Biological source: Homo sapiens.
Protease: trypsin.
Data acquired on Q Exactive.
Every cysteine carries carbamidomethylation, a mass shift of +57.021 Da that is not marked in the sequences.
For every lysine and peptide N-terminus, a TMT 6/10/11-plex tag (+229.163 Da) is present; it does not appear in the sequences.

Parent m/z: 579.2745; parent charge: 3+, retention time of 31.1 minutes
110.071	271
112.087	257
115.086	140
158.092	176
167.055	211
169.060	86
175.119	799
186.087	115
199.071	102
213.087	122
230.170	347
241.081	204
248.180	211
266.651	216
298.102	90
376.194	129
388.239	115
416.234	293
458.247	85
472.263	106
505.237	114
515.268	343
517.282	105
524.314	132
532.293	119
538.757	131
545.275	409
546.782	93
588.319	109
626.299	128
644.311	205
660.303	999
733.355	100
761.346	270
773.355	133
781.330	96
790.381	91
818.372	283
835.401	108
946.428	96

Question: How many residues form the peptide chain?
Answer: 14 amino acid residues.

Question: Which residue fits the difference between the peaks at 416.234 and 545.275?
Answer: Gap: 129.041 | Match: glutamate (E) | Residue mass: 129.043

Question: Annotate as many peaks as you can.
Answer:
ion	m/z
y1 +R	175.119
y5	532.293
y5^2	266.651
y7 +EE	790.381
y10^2 +TGQ	538.757
b2 +GE	416.234
b3 +E	545.275
b4 +D	660.303
b5 +T	761.346
b6 +G	818.372
b7 +Q	946.428
y1-NH3	158.092
y4-NH3	458.247
y5-NH3	515.268
y6-NH3	644.311
y7-NH3	773.355
a2	388.239
a3	517.282
a5	733.355
internal GQ	186.087
imm. R-NH3	112.087
cleaved tag	230.170

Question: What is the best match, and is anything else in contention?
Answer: GEEDTGQEEGGSRR
Reliability: 0.99

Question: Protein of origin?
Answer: E3 ubiquitin-protein ligase HUWE1 (HUWE1, Q7Z6Z7), residues 1300 to 1313.